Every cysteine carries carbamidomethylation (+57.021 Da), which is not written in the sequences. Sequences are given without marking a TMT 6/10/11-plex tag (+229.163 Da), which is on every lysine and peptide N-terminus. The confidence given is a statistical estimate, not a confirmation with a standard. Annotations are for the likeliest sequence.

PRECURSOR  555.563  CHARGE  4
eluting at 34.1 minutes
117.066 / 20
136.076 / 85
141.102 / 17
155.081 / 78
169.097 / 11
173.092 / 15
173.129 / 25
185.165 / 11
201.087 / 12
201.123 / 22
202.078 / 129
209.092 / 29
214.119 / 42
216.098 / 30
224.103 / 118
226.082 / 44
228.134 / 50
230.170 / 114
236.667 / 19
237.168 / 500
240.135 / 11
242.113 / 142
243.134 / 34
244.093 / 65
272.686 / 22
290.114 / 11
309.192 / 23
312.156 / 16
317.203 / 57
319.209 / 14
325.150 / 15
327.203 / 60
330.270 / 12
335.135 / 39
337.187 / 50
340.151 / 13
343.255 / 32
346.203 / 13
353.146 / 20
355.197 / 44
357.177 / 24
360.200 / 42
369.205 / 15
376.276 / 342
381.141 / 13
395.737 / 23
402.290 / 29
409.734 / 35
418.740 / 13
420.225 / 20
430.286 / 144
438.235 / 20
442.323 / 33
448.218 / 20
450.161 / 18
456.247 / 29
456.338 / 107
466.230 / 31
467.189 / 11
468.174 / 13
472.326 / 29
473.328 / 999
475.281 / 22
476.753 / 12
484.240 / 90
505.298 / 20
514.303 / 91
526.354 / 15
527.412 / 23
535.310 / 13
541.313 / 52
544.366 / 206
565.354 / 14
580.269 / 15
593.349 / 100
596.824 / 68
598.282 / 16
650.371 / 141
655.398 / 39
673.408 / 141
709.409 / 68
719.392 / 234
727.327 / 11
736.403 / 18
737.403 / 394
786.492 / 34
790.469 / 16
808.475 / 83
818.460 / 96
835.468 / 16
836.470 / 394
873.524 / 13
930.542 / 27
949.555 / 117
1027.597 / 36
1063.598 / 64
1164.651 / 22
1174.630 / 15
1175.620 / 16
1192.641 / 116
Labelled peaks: 376.276 y1, 473.328 y2, 237.168 y2(2+), 544.366 y3, 272.686 y3(2+), 673.408 y4, 786.492 y5, 873.524 y6, 930.542 y7, 1027.597 y8, 514.303 y8(2+), 317.203 b1, 430.286 b2, 593.349 b3, 650.371 b4, 737.403 b5, 836.470 b6, 949.555 b7, 1063.598 b8, 1192.641 b9, 526.354 y3-H2O, 655.398 y4-H2O, 505.298 y8-H2O(2+), 719.392 b5-H2O, 818.460 b6-H2O, 1174.630 b9-H2O, 1175.620 b9-NH3, 402.290 a2, 565.354 a3, 709.409 a5, 808.475 a6, 1164.651 a9, 141.102 internal-AP-CO, 155.081 internal-PG, 169.097 internal-AP, 173.092 internal-EA-CO, 173.129 internal-SL-CO, 201.087 internal-EA, 201.123 internal-SL, 216.098 internal-NE-CO, 224.103 internal-PGS-H2O, 226.082 internal-NE-H2O, 228.134 internal-IN, 242.113 internal-PGS, 243.134 internal-LE, 244.093 internal-NE, 327.203 internal-VIN, 355.197 internal-PGSL, 357.177 internal-INE, 456.247 internal-VINE, 484.240 internal-PGSLE, 136.076 Y immonium, 230.170 cleaved tag
Candidates, best first:
1) SIYGSVINEPGSLEAPK, probability 0.99
Formula: C94[13C]8H165N21[15N]2O31
Intensity explained: 82%
Bond coverage: 16 of 16
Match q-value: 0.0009
Source protein: T9SS type A sorting domain-containing protein (EU348_09295, A0A411DLX3)
Residues: 54-70
Precursor neutral mass: 2218.223 Da
Stretches of unproven order: none

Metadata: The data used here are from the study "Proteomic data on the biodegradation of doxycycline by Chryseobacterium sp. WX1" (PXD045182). The sample originates from Chryseobacterium sp. P567. Sample details: strain: WX1; material: cells; time: 24 h; medium: doxycycline degradation medium. The peptides come from proteins digested with trypsin. Mass spectrometer Orbitrap Exploris 480, fragmentation HCD.